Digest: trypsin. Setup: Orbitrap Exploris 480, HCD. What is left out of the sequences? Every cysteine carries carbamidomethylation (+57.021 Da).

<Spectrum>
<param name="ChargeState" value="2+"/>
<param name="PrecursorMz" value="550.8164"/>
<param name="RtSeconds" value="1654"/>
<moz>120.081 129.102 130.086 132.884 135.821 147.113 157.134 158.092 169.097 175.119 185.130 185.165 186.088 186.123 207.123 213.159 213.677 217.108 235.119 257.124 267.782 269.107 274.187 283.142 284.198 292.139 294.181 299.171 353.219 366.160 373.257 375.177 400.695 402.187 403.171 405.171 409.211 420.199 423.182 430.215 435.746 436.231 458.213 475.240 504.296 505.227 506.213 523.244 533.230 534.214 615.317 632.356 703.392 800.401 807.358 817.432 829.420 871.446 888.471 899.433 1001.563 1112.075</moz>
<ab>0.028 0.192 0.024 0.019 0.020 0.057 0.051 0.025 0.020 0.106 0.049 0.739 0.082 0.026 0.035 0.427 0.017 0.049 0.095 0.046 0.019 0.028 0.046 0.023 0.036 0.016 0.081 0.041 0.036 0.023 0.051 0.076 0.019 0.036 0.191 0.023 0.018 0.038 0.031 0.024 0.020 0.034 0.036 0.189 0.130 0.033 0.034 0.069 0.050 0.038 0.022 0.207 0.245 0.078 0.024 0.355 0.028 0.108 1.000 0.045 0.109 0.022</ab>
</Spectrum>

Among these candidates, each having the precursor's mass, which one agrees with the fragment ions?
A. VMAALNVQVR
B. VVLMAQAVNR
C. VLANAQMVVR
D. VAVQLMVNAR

C

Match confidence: very high, 99%
Ions assigned: 888.47 y8+; 185.17 a2+; 213.16 b2+; 817.43 y7+; 703.39 y6+; 632.36 y5+; 504.30 y4+; 1001.56 y9+; 871.45 y8-NH3+; 175.12 y1+; 186.09 internal AN; 800.40 y7-NH3+; 373.26 y3+; 157.13 internal LA-CO; 185.13 internal LA; 257.12 internal ANA; 274.19 y2+; 299.17 internal LAN; 284.20 b3+; 436.23 y8-NH3++; 158.09 y1-NH3+; 430.22 internal AQMV